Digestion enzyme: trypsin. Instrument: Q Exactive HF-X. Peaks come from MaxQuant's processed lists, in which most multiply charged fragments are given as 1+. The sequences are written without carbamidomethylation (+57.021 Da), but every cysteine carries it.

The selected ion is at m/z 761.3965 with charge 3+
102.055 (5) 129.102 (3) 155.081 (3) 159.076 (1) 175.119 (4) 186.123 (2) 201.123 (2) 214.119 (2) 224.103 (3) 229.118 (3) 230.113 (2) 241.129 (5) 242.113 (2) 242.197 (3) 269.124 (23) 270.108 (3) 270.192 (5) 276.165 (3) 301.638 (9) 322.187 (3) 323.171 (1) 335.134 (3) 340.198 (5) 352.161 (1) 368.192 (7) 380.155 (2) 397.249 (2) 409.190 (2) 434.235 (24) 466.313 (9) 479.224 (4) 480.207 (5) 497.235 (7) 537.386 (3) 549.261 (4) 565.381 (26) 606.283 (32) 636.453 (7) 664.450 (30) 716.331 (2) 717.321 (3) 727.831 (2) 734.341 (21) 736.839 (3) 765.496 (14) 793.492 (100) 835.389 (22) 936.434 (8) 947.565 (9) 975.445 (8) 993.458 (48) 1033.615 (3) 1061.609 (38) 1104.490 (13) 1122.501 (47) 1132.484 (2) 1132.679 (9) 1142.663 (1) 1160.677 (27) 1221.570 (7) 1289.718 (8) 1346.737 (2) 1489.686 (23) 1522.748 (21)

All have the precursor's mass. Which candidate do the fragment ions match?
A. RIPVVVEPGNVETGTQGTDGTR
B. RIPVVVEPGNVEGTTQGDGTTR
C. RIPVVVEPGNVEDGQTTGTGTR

B fits best. Matches (b and y ions) = 21 for A, 24 for B and 18 for C.

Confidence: secure
Matched peaks:
E immonium	102.055
int. PG	155.081
int. GT	159.076
y1	175.119
int. NV-CO	186.123
int. VE-CO	201.123
int. NV	214.119
int. VE	229.118
int. TQ	230.113
a2	242.197
int. PGN	269.124
b2	270.192
y2	276.165
int. PGNV	368.192
b7++	397.249
y8-H2O++	409.190
y4	434.235
b4	466.313
y10++	497.235
a5	537.386
y5	549.261
b5	565.381
y6	606.283
a6	636.453
b6	664.450
y7-H2O	716.331
y7-NH3	717.321
y7	734.341
y15-NH3++	736.839
a7	765.496
b7	793.492
y8	835.389
y9	936.434
b9	947.565
y10-H2O	975.445
y10	993.458
a10	1033.615
b10	1061.609
y11-H2O	1104.490
y11	1122.501
a11	1132.679
b11-H2O	1142.663
b11	1160.677
y12	1221.570
b12	1289.718
b13	1346.737
y15	1489.686